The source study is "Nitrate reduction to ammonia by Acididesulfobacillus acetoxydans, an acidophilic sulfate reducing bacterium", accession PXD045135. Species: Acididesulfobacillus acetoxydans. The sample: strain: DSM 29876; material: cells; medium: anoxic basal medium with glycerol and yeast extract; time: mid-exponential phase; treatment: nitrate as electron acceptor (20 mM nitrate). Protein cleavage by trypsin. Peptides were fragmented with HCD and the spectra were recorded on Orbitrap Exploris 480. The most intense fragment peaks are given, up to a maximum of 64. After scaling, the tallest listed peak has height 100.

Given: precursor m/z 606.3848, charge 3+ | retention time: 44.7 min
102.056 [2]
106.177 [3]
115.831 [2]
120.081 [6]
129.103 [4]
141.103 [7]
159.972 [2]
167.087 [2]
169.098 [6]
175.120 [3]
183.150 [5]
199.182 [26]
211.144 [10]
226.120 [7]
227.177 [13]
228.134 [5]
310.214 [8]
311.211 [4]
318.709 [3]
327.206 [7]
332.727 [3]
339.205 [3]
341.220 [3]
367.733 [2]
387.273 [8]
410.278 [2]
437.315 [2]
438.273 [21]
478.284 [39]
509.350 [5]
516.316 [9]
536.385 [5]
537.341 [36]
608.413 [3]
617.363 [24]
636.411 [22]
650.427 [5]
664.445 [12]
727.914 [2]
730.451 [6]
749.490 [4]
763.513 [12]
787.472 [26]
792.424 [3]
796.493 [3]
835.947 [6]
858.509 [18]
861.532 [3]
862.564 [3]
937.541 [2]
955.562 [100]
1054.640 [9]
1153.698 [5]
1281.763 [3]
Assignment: LLPLVQVVPAGITEIVR [0.99]
Backbone bonds with an ion: 13 of 16
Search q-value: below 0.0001
Source protein: DsrE/DsrF-like family (DEACI_1552, A0A8S0W884)
Protein positions: 102-118
Species: Acididesulfobacillus acetoxydans
Fragment matches:
* 175.120 = y1
* 387.273 = y3
* 516.316 = y4
* 617.363 = y5
* 730.451 = y6
* 787.472 = y7
* 858.509 = y8
* 955.562 = y9
* 478.284 = y9^2
* 1054.640 = y10
* 1153.698 = y11
* 1281.763 = y12
* 227.177 = b2
* 437.315 = b4
* 536.385 = b5
* 664.445 = b6
* 763.513 = b7
* 199.182 = a2
* 141.103 = internal PA-CO
* 169.098 = internal PA
* 183.150 = internal LP-CO
* 211.144 = internal LP
* 226.120 = internal PAG
* 228.134 = internal VQ
* 310.214 = internal PLV
* 327.206 = internal VQV
* 339.205 = internal PAGI
* 341.220 = internal LVQ
* 438.273 = internal PLVQ
* 537.341 = internal PLVQV
* 636.411 = internal PLVQVV
* 102.056 = imm(E)